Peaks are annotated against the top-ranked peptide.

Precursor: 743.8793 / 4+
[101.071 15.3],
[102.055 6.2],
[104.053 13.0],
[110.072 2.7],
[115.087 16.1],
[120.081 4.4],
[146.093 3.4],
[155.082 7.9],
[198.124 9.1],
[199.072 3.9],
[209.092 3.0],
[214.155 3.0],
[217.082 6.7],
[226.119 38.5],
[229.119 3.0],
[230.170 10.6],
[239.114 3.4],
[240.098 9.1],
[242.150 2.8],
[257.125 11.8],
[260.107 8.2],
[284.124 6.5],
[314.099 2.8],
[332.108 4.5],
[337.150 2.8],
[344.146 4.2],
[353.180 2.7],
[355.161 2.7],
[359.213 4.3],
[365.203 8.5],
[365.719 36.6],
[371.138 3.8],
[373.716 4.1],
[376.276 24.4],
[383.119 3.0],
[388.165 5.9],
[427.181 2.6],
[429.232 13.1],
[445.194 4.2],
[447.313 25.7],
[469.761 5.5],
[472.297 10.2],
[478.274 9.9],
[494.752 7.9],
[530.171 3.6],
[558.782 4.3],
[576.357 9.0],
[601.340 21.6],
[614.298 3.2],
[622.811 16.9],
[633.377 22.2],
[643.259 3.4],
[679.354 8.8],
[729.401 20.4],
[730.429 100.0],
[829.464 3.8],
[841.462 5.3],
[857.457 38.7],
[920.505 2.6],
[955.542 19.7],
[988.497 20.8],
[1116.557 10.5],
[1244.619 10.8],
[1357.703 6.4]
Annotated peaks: Imm-Q at 101.071, Imm-E at 102.055, Imm-M at 104.053, internal PG at 155.082, internal PQ-CO at 198.124, internal DT-H2O at 199.072, internal QI-CO at 214.155, internal DT at 217.082, internal PQ at 226.119, internal LD at 229.119, whole tag at 230.170, internal QI at 242.150, internal QQ at 257.125, internal QM at 260.107, internal PGE at 284.124, internal DDT-H2O at 314.099, internal DDT at 332.108, internal EPQ-H2O at 337.150, internal LDD at 344.146, internal EPQ at 355.161, b1 at 359.213, y5++ at 365.719, y1 at 376.276, internal QQM at 388.165, internal LDDT at 445.194, y2 at 447.313, y7-NH3++ at 469.761, b2 at 472.297, y7++ at 478.274, y3 at 576.357, b3 at 601.340, y4 at 633.377, b4 at 729.401, y5 at 730.429, a5 at 829.464, y6-NH3 at 841.462, b5 at 857.457, y7 at 955.542, b6 at 988.497, b7 at 1116.557, b8 at 1244.619, b9 at 1357.703
Best hit: [TMT6plex]-ELEQQMQQILDDTSEPQPGEAK[TMT6plex] (confidence 0.99)
Elemental formula: C120[13C]8H208N30[15N]2O46S
Calculated mass: 2971.4850 Da
Explained intensity: 82%
Bond coverage: 15 of 21
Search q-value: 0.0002
From protein: Carnitine O-palmitoyltransferase 1, liver isoform (Cpt1a, P97742)
Residues: 358-379
Species: Mus musculus
Measured neutral mass: 2971.488 Da

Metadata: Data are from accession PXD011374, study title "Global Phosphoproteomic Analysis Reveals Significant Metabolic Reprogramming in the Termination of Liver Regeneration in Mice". The sample derives from Mus musculus. Proteins were proteolysed with trypsin. MS/MS on Q Exactive Plus, fragmentation by HCD.